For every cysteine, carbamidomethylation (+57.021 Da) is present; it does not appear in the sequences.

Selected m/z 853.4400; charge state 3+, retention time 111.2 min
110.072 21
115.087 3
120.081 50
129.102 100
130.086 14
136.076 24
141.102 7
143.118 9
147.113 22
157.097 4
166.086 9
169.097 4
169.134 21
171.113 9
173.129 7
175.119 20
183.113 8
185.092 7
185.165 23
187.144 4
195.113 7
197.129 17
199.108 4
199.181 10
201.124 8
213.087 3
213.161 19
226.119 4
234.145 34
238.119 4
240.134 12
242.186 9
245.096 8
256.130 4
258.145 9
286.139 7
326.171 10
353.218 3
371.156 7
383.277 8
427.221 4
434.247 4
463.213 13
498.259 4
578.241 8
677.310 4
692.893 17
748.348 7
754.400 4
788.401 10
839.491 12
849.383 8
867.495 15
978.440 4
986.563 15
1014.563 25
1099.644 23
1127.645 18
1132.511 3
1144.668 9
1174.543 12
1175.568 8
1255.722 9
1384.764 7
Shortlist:
  ILRPGGCLFLKEPVETAVDNN[Deamidated]SK | medium
  ILRPGGCLFLKEPVETAVDN[Deamidated]NSK | very low
Source protein: Anamorsin (CIAPIN1, Q6FI81) | Position in protein: 86-108 | Protein's organism: Homo sapiens
Peak annotations (best match):
120.081	immonium F
129.102	y1-H2O
130.086	y1-NH3
147.113	y1
166.086	y3-H2O^2
199.181	a2
234.145	y2
286.139	AVD internal
326.171	EPV internal
383.277	b3
427.221	PVET internal
434.247	b8^2
463.213	y4
498.259	PVETA internal
578.241	y5
677.310	y6
692.893	b12^2
748.348	y7
754.400	b7
839.491	a8
849.383	y8
867.495	b8
978.440	y9
986.563	a9
1014.563	b9
1099.644	a10
1127.645	b10
1174.543	y11
1255.722	b11
1384.764	b12

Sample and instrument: Organism: Homo sapiens. The sample: strain: HUVEC (primary human umbilical vein endothelial cells); material: endothelial cells; treatment: interleukin 1-beta; extract: cytoplasmic fraction; method: Q Exactive, data-dependent acquisition, label-free. Proteins were proteolysed with trypsin. Dissociation method: HCD.